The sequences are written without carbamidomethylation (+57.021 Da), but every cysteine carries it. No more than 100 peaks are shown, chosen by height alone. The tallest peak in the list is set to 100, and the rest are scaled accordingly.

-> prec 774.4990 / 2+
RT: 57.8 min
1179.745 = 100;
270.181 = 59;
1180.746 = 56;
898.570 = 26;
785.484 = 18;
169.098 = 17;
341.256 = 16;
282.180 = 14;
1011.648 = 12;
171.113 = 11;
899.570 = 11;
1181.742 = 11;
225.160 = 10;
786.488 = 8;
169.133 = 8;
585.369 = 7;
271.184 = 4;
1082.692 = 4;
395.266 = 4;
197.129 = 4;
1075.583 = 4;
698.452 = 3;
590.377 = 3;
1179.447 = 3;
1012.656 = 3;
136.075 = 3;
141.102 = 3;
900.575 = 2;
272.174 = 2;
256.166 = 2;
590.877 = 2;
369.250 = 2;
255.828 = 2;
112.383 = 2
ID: IGVVPAIISLTVLPR - firm, 99%
PTMs: none | Chemical formula: C73H130N18O18 | Calculated mass: 1546.9810 Da | Precursor mass error: +1.5 ppm | Matched intensity: 95% | Backbone bonds with an ion: 10 of 14 | Protein's organism: Amycolatopsis mediterranei | Neutral mass: 1546.983 Da | Stretches of unproven order: I1-G2, T11-L13, P14-R15
Annotated peaks:
int PA-CO: 141.102
int PA: 169.098
int VP-CO: 169.133
b2: 171.113
int VP: 197.129
int GVV: 256.166
b3: 270.181
b3 M+1: 271.184
y2: 272.174
int PAI: 282.180
a4: 341.256
b4: 369.250
int PAII: 395.266
y5: 585.369
y11++: 590.377
y11++ M+1: 590.877
y6: 698.452
y7: 785.484
y7 M+1: 786.488
y8: 898.570
y8 M+1: 899.570
y8 M+2: 900.575
y9: 1011.648
y9 M+1: 1012.656
y10: 1082.692
y11: 1179.745
y11 M+1: 1180.746
y11 M+2: 1181.742

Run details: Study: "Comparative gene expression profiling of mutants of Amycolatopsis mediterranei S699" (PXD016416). The biological material was derived from Amycolatopsis mediterranei S699. Digested with trypsin. What were the spectra measured on? Q Exactive.